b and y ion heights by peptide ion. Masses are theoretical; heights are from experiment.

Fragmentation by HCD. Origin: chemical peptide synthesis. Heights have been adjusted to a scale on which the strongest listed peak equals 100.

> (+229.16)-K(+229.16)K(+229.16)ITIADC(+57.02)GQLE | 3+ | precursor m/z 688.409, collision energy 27
148.060	10	y1
261.145	31	y2
389.203	1	y3
472.847	1	b2 2+
529.389	1	b3 2+
579.913	3	b4 2+
587.428	1	b1
606.255	2	y5
636.455	8	b5 2+
671.973	12	b6 2+
729.487	27	b7 2+
809.502	13	b8 2+
838.013	24	b9 2+
902.042	100	b10 2+
958.584	7	b11 2+

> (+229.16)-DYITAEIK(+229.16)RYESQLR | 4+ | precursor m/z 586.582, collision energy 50
175.119	58	y1
288.203	7	y2
345.197	100	b1
416.262	3	y3
503.294	18	y4
508.260	62	b2
621.345	18	b3
632.336	6	y5
696.911	2	b8 2+
722.392	9	b4
793.429	5	b5
795.400	9	y6
922.472	6	b6

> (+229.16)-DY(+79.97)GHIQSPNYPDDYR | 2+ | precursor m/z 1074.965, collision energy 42
175.119	26	y1
338.182	100	y2
345.197	25	b1
453.209	18	y3
588.227	8	b2
645.248	11	b3
665.289	8	y5
782.307	26	b4
828.352	4	y6
895.391	9	b5
1023.450	7	b6
1039.448	11	y8
1126.480	4	y9
1254.539	3	y10
1367.623	3	y11

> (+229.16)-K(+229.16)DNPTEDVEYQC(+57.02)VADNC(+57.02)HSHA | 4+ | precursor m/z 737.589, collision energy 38
227.114	5	y2
306.121	1	y5 2+
314.146	5	y3
351.731	11	b2 2+
408.753	10	b3 2+
451.205	5	y4
456.175	2	y8 2+
457.279	2	b4 2+
507.803	7	b5 2+
572.324	11	b6 2+
587.428	2	b1
611.235	3	y5
629.838	100	b7 2+
679.372	34	b8 2+
702.455	4	b2
725.278	7	y6
743.893	81	b9 2+
825.425	13	b10 2+
840.305	6	y7
889.454	4	b11 2+
911.342	13	y8
1010.411	5	y9
1170.442	3	y10

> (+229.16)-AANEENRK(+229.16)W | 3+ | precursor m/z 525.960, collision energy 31
205.097	7	y1
301.207	9	b1
372.244	7	b2
416.753	100	y4 2+
481.274	37	y5 2+
486.287	19	b3
507.762	11	b7 2+
562.355	31	y2
602.817	4	y7 2+
615.330	47	b4
638.336	15	y8 2+
744.373	64	b5
858.415	7	b6